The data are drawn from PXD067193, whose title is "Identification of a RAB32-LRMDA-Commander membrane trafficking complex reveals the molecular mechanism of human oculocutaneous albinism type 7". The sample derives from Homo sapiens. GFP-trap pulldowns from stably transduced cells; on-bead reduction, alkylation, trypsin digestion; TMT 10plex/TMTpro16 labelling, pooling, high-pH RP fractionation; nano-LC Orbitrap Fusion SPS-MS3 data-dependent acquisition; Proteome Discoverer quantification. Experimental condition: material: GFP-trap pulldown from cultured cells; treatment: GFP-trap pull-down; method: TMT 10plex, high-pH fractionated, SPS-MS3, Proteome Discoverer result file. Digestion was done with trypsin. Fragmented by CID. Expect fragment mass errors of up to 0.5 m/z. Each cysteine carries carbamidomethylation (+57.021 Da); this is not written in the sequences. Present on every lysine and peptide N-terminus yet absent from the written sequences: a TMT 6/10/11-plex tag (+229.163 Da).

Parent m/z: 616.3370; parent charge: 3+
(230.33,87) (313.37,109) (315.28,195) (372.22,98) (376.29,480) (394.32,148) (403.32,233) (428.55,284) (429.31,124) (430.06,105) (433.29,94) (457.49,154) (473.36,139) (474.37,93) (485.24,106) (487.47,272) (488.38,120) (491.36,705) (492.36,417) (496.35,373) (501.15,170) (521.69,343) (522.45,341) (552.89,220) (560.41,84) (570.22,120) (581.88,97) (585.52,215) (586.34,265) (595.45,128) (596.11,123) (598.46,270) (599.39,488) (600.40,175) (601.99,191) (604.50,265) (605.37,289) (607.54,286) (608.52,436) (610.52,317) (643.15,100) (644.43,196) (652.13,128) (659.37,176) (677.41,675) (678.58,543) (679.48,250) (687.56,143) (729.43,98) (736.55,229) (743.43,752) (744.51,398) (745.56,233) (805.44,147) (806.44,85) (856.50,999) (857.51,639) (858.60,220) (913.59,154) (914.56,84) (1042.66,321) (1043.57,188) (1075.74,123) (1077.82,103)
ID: EVWVIGEQGEDK (99%)
Mods: only the fixed ones | Elemental formula: C77[13C]8H133N17[15N]2O26 | Calculated mass: 1845.9878 Da | Bonds covered: 8 of 11 | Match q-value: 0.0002 | From protein: Ubiquitin-conjugating enzyme E2 variant 3 (UEVLD, Q8IX04) | Protein's organism: Homo sapiens | Measured neutral mass: 1845.989 Da
Interpreted peaks: 376.29: y_1, 403.32: y_5++, 457.49: b_6++, 473.36: y_2-H2O, 491.36: y_2, 496.35: y_7++, 521.69: b_7++, 552.89: y_8++, 605.37: b_9-H2O++, 610.52: prec-H2O+++, 644.43: b_3, 659.37: y_4-H2O, 677.41: y_4, 743.43: b_4, 744.51: b_4 isotope, 805.44: y_5, 806.44: y_5 isotope, 856.50: b_5, 857.51: b_5 isotope, 913.59: b_6, 914.56: b_6 isotope, 1042.66: b_7, 1043.57: b_7 isotope